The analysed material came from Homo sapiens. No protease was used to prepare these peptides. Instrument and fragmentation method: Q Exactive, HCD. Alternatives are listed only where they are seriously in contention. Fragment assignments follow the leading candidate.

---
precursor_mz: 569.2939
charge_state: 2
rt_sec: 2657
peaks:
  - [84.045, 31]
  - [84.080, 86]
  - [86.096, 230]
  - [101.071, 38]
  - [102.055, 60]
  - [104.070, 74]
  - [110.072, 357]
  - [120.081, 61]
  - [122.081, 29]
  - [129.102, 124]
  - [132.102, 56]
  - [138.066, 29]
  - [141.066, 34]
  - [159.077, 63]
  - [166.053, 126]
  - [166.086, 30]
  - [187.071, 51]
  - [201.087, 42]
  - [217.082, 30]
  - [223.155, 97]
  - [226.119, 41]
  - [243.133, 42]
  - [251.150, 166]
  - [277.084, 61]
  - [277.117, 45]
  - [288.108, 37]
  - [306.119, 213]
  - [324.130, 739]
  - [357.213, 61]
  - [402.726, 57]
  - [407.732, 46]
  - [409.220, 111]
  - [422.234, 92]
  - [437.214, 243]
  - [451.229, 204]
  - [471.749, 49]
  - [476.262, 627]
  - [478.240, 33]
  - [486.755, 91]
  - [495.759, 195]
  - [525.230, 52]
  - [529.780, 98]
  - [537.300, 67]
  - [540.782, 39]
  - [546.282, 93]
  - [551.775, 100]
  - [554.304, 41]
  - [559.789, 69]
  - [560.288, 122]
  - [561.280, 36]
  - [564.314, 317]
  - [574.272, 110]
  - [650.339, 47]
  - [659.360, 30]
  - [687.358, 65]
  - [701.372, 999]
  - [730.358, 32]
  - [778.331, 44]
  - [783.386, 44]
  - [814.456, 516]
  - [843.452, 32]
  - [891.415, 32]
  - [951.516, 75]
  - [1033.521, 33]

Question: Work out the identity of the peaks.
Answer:
mz,ion
166.086,y1
451.229,y3
564.314,y4
701.372,y5
814.456,y6
407.732,y6^2
951.516,y7
476.262,y7^2
540.782,y8^2
187.071,b2
324.130,b3
437.214,b4
574.272,b5
687.358,b6
843.452,b7
422.234,b7^2
486.755,b8^2
277.117,y2-H2O
306.119,b3-H2O
478.240,b8-NH3^2
159.077,a2
409.220,a4
546.282,a5
659.360,a6
560.288,prec-H2O^2
223.155,HL-CO internal
251.150,HL internal
84.045,immonium E-H2O
86.096,immonium L/I
102.055,immonium E
110.072,immonium H
120.081,immonium F

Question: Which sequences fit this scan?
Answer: GEHLHIREF, 99%